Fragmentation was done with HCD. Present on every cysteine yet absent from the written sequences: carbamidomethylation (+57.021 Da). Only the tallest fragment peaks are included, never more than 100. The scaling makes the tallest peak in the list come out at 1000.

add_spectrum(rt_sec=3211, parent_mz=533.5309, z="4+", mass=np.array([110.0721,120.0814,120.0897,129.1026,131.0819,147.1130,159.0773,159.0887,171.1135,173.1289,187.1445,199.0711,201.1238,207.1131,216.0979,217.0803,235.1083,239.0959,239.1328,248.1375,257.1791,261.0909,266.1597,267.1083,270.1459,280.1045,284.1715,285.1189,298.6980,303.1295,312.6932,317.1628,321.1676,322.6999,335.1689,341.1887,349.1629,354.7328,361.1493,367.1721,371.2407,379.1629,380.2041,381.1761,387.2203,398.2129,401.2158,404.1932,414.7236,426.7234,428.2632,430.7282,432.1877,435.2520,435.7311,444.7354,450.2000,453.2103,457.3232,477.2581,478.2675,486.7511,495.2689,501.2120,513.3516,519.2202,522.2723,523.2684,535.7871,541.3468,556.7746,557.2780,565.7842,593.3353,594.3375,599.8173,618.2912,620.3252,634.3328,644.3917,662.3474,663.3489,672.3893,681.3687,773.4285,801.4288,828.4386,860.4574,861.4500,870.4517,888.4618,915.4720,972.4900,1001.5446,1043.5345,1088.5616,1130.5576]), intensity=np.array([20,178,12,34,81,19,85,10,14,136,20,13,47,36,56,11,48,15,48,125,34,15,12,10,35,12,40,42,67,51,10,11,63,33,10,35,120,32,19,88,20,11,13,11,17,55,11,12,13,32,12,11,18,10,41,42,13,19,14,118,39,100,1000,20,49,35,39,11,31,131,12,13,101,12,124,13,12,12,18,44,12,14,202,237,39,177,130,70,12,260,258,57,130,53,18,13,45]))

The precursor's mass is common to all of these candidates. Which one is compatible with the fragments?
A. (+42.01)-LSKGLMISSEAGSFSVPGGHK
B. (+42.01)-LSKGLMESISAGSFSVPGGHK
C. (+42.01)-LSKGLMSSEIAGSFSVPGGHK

Candidate B: (+42.01)-LSKGLMESISAGSFSVPGGHK. For the b and y ions, the match counts are 16 for A, 23 for B and 17 for C.

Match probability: 90%
Labelled peaks: 495.2689 (y5+), 870.4517 (b8-H2O+), 888.4618 (b8+), 681.3687 (y7+), 120.0814 (imm(F)), 801.4288 (b7+), 173.1289 (internal SI-CO), 972.4900 (y10+), 828.4386 (y8+), 248.1375 (y5++), 594.3375 (y6+), 349.1629 (internal PGGH), 565.7842 (y12++), 486.7511 (y10++), 159.0773 (internal SA), 131.0819 (internal SA-CO), 860.4574 (a8+), 915.4720 (y9+), 216.0979 (internal SAG), 398.2129 (y4+), 1001.5446 (b9+), 303.1295 (internal SAGS), 235.1083 (internal SF), 201.1238 (internal SI), 1130.5576 (y12+), 444.7354 (b8++), 435.7311 (b8-H2O++), 284.1715 (y2+), 773.4285 (a7+), 522.2723 (y11++), 207.1131 (internal SF-CO), 341.1887 (y3+), 129.1026 (y1-H2O+), 535.7871 (b10-H2O++), 110.0721 (imm(H)), 147.1130 (y1+), 1043.5345 (y11+), 261.0909 (internal ME), 663.3489 (y7-H2O+), 171.1135 (internal GL), 380.2041 (y4-H2O+), 557.2780 (y12-NH3++), 1088.5616 (b10+), 199.0711 (internal ES-H2O), 414.7236 (y8++), 599.8173 (b12-H2O++), 556.7746 (y12-H2O++), 266.1597 (y2-H2O+), 217.0803 (internal ES), 379.1629 (internal GSFS), 401.2158 (b7++)